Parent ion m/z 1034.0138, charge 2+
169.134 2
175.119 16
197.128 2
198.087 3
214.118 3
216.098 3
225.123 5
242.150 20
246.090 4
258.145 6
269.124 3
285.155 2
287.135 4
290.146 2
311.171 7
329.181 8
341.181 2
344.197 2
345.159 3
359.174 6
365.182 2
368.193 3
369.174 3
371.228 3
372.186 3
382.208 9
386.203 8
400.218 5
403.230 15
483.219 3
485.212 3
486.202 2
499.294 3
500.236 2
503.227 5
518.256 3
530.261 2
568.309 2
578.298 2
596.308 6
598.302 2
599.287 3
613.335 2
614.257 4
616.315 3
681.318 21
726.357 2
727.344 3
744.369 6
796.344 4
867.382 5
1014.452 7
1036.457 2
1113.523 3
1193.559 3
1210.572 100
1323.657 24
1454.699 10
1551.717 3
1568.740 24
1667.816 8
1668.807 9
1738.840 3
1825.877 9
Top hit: IQSAVNMLPVFADYDIDR
Estimated confidence: 99%
Chemical formula: C92H143N23O29S; Calculated mass: 2066.0143 Da; Explained intensity: 88%; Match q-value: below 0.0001; Source protein: Co-chaperone DjlA N-terminal domain-containing protein (SPO0452, Q5LW90); Residues: 37-54; Observed mass: 2066.013 Da; Residues whose order the peaks leave open: I1-Q2
Assignments:
y1: 175.119
y2: 290.146
y3: 403.230
y4: 518.256
y5: 681.318
y6: 796.344
y7: 867.382
y8: 1014.452
y9: 1113.523
y10: 1210.572
y11: 1323.657
y12: 1454.699
y13: 1568.740
y14: 1667.816
y15: 1738.840
y16: 1825.877
b2: 242.150
b3: 329.181
b4: 400.218
b6: 613.335
b7: 744.369
y3-NH3: 386.203
y13-NH3: 1551.717
b2-NH3: 225.123
b3-H2O: 311.171
b4-H2O: 382.208
b6-NH3: 596.308
b7-H2O: 726.357
b7-NH3: 727.344
internal-PV-CO: 169.134
internal-PV: 197.128
internal-QS-H2O: 198.087
internal-VN: 214.118
internal-QS: 216.098
internal-NM: 246.090
internal-SAV: 258.145
internal-QSA-H2O: 269.124
internal-AVN: 285.155
internal-QSA: 287.135
internal-PVF: 344.197
internal-VNM: 345.159
internal-NML: 359.174
internal-SAVN: 372.186
internal-PVFAD: 530.261
y14 iso1: 1668.807

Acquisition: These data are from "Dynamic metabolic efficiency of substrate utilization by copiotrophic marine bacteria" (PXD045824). Species listed for the study: Alteromonas macleodii and Ruegeria pomeroyi DSS-3. Conditions of this sample: strain: DSS-3; material: cells; medium: acetate. The proteins had been digested by trypsin. Spectrometer: Orbitrap Fusion.